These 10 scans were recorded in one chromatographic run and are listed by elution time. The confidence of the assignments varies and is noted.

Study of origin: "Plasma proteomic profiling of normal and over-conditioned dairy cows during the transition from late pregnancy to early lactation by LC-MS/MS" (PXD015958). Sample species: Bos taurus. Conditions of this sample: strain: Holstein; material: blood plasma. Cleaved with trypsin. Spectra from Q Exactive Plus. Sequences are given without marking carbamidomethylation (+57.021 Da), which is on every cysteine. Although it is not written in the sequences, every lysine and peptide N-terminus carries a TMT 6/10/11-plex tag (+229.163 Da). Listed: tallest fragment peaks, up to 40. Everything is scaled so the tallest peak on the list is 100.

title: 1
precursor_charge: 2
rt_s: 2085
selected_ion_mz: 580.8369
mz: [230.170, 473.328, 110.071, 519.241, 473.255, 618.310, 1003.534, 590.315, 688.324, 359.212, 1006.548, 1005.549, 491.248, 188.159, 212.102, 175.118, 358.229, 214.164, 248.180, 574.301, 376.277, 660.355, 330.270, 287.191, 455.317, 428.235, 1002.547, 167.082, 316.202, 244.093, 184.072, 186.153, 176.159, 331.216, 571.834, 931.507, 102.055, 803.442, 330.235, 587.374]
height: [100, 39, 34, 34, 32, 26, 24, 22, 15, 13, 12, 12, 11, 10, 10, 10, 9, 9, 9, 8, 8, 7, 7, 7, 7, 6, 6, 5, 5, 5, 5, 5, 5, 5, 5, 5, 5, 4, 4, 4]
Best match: GADTNPK 85%
Calculated monoisotopic mass: 1159.6603 Da; Precursor error: -0.9 ppm; From protein: Monocyte differentiation antigen CD14 (CD14, Q95122); Residues the ladder does not order: none
Peak labels: 230.170 (tag ion); 287.191 (b1); 330.235 (a2); 358.229 (b2); 376.277 (y1); 455.317 (y2-H2O); 473.255 (b3); 473.328 (y2); 571.834 (prec-H2O++); 574.301 (b4); 587.374 (y3); 803.442 (y5)

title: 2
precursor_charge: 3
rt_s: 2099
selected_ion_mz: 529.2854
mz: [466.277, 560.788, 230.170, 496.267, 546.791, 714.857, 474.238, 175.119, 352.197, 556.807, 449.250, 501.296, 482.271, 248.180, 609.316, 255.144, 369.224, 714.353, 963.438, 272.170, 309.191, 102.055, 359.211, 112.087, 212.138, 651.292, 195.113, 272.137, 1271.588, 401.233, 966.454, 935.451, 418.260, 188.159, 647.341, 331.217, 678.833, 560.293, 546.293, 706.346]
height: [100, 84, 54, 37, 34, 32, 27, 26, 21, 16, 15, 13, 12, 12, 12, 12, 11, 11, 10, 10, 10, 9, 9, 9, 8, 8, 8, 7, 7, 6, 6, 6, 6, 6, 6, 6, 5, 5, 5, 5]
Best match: M(ox)EIRRGGDGPPR 70%
Peak labels: 102.055 (imm. E); 112.087 (imm. R-NH3); 175.119 (y1); 230.170 (tag ion); 255.144 (y2-NH3); 272.170 (y2); 352.197 (y3-NH3); 369.224 (y3); 609.316 (b9++)

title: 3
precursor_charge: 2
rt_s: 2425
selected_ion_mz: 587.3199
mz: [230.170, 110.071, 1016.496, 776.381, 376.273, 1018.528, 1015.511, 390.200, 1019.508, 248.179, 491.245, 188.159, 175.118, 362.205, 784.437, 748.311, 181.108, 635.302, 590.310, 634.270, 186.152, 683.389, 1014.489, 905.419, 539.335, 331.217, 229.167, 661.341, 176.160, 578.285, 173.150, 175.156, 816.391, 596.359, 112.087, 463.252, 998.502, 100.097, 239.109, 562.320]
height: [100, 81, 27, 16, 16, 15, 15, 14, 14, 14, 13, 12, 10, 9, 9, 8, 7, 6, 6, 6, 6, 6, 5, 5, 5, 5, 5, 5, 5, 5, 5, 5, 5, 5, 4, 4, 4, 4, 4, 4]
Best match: no reliable match

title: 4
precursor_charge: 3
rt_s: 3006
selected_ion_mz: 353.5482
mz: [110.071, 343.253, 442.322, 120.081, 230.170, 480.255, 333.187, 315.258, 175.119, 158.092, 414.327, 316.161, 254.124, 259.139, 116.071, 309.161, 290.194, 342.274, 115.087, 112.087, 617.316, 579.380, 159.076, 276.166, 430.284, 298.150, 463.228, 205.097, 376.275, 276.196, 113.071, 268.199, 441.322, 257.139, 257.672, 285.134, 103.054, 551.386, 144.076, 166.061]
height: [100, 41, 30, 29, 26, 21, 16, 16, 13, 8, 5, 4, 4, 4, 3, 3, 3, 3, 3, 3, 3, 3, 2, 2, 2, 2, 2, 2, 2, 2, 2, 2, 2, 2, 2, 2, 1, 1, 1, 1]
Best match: IVHFGTR 90%
Calculated monoisotopic mass: 1057.6236 Da; Precursor error: -0.7 ppm; From protein: Complement component 5 (C5, A0A0F6QMJ3); Residues the ladder does not order: none
Peak labels: 110.071 (imm. H); 112.087 (imm. R-NH3); 120.081 (imm. F); 158.092 (y1-NH3); 159.076 (GT internal); 175.119 (y1); 205.097 (FG internal); 230.170 (tag ion); 257.139 (HF-CO internal); 259.139 (y2-NH3); 276.166 (y2); 285.134 (HF internal); 290.194 (b3++); 309.161 (y5++); 315.258 (a1); 316.161 (y3-NH3); 333.187 (y3); 343.253 (b1); 414.327 (a2); 442.322 (b2); 463.228 (y4-NH3); 480.255 (y4); 551.386 (a3); 579.380 (b3); 617.316 (y5)

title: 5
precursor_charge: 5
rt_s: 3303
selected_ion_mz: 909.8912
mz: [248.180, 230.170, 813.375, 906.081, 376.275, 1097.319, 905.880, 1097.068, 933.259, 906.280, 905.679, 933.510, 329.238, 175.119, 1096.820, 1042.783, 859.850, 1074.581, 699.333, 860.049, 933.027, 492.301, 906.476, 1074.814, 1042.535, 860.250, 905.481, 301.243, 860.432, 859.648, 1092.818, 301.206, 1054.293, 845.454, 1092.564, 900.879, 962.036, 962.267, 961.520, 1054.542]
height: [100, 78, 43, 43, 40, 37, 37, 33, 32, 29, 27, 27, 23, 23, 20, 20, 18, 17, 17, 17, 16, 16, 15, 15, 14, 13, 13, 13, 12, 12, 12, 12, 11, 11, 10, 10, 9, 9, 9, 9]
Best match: no reliable match

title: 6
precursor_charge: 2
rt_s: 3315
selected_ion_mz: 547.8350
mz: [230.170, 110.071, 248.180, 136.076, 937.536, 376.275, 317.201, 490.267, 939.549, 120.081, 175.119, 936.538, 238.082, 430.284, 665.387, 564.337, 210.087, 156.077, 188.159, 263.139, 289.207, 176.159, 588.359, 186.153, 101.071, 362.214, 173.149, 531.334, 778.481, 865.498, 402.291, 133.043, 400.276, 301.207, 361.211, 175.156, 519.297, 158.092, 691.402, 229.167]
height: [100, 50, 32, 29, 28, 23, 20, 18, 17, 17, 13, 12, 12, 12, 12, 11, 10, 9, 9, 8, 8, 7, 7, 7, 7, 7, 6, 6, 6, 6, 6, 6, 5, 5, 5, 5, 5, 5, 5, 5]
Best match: LGAHGLAAR 60%
Peak labels: 110.071 (imm. H); 158.092 (y1-NH3); 175.119 (y1); 230.170 (tag ion); 400.276 (b2); 430.284 (y4); 665.387 (b5); 778.481 (b6)

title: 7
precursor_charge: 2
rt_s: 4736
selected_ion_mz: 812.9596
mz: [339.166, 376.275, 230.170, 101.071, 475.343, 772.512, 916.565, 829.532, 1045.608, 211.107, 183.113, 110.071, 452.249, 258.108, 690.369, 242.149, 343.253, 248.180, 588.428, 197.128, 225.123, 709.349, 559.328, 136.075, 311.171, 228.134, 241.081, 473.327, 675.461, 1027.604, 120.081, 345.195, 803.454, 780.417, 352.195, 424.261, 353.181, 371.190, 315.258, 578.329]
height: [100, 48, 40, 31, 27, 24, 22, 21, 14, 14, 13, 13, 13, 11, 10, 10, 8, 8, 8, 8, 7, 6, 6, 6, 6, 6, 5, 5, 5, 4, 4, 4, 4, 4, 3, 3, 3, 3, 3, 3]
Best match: unknown

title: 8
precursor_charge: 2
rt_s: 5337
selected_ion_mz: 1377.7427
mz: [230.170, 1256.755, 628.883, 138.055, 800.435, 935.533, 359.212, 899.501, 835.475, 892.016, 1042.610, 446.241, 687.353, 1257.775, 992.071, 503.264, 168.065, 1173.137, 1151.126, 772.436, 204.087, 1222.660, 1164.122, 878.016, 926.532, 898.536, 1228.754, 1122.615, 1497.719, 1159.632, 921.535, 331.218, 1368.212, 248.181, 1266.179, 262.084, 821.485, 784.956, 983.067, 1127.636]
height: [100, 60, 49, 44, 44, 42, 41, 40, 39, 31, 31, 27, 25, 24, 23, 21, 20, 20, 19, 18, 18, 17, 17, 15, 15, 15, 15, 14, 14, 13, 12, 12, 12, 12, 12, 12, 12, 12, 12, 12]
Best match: no reliable match

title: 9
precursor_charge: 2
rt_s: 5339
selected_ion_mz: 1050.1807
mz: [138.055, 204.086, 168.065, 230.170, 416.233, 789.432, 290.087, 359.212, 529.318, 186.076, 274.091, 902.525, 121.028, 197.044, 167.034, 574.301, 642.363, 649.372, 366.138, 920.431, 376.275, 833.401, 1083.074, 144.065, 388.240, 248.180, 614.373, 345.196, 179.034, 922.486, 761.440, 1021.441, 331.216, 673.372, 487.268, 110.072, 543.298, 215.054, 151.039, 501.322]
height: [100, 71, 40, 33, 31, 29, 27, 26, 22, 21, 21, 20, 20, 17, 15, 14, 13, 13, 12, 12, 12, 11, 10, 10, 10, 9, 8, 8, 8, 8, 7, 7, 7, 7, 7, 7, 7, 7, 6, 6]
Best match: no reliable match

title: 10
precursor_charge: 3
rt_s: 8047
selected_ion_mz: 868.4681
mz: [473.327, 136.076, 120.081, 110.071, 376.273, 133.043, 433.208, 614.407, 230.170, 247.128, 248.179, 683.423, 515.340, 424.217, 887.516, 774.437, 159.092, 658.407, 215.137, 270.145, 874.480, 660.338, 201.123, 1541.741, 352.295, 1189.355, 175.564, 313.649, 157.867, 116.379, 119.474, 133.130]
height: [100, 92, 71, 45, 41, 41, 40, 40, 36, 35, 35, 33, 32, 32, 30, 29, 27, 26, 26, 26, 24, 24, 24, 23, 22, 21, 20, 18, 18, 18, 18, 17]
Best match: no reliable match